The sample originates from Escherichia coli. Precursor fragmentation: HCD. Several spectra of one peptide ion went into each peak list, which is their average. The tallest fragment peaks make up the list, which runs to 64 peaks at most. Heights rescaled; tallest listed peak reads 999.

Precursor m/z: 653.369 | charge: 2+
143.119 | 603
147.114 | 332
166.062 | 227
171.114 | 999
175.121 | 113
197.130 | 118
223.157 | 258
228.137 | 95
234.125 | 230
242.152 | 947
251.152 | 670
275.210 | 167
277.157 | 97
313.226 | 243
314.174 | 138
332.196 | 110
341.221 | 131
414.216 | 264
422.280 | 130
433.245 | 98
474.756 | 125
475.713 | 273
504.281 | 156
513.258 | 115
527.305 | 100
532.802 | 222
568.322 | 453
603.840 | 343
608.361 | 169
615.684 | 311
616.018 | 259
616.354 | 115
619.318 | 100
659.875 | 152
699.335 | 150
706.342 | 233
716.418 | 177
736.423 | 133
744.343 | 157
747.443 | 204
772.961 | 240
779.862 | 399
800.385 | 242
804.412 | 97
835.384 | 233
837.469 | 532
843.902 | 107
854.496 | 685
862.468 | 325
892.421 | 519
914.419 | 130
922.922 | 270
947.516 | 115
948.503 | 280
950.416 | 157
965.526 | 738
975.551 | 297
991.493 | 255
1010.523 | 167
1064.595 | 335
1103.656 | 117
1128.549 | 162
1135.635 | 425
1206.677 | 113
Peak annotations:
m/z 147.114: y(1) +K
m/z 275.210: y(2) +K
m/z 422.280: y(3) +F
m/z 608.361: y(4) +W
m/z 736.423: y(5) +Q
m/z 837.469: y(6) +T
m/z 965.526: y(7) +Q
m/z 1064.595: y(8) +V
m/z 532.802: y(8)++
m/z 1135.635: y(9) +A
m/z 568.322: y(9)++
m/z 1206.677: y(10) +A
m/z 603.840: y(10)++
m/z 171.114: b(2) +VA
m/z 242.152: b(3) +A
m/z 341.221: b(4) +V
m/z 947.516: y(7)-H2O
m/z 948.503: y(7)-NH3
m/z 474.756: y(7)-NH3++
m/z 143.119: a(2)
m/z 313.226: a(4)
m/z 228.137: internal VQ
Likeliest peptide: VAAVQTQWFKK
Reliability: confident
PTMs: none
Chemical formula: C62H96N16O15
Matched intensity: 45%
Residues whose order the peaks leave open: none